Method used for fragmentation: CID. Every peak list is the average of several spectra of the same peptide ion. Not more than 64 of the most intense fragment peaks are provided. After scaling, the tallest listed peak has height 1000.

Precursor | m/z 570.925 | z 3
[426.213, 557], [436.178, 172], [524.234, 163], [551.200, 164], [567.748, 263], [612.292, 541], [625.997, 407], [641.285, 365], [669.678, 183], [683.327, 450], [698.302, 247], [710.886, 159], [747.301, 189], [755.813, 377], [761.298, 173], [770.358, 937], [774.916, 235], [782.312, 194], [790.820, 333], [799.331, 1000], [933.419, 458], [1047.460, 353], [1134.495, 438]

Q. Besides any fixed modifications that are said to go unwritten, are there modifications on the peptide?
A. No.

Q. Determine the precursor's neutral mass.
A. It is 1709.753 Da, since (m/z − 1.00728) × 3 gives that value.

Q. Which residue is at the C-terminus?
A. Arginine [R].

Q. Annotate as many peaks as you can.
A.
* 426.213 = y3 +HNR
* 612.292 = y4 +W
* 683.327 = y5 +A
* 770.358 = y6 +S
* 933.419 = y7 +Y
* 1047.460 = y8 +N
* 524.234 = y8²⁺
* 1134.495 = y9 +S
* 567.748 = y9²⁺
* 641.285 = y10²⁺ +F
* 698.302 = y11²⁺ +N
* 755.813 = y12²⁺ +D
* 799.331 = y13²⁺ +S
* 747.301 = y12-NH3²⁺
* 790.820 = y13-NH3²⁺
* 761.298 = b7-NH3
* 436.178 = int NYSA

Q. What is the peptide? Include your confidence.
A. ISDNFSNYSAWHNR [confident]